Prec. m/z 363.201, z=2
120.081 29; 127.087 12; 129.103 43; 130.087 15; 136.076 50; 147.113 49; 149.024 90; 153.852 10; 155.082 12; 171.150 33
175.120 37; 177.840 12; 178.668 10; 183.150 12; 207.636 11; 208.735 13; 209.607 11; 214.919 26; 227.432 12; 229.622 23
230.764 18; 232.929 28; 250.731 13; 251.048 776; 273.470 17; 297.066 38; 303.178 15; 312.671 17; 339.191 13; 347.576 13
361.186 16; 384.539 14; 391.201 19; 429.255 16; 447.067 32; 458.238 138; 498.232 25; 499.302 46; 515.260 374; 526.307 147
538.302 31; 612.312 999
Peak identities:
ion	m/z
y1	175.120
y3	361.186
y4	458.238
y4^2+	229.622
y5	515.260
y6	612.312
y5-NH3	498.232
a2	183.150
PG-CO internal	127.087
PG internal	155.082
Putative peptide: IPGPGER (almost certain, 99%)
PTMs: none | Molecular formula: C31H52N10O10 | Theoretical neutral mass: 724.3868 Da | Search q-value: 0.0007 | Measured neutral mass: 724.387 Da

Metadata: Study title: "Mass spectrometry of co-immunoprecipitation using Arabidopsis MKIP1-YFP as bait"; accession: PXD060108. The biological source of the sample is Arabidopsis thaliana. Recorded for this sample: strain: Col-0; extract: anti-YFP co-immunoprecipitate. The protein sample was treated with trypsin for digestion. Spectra from Q Exactive. Fragment peaks have been charge-reduced to 1+ wherever their charge could be determined.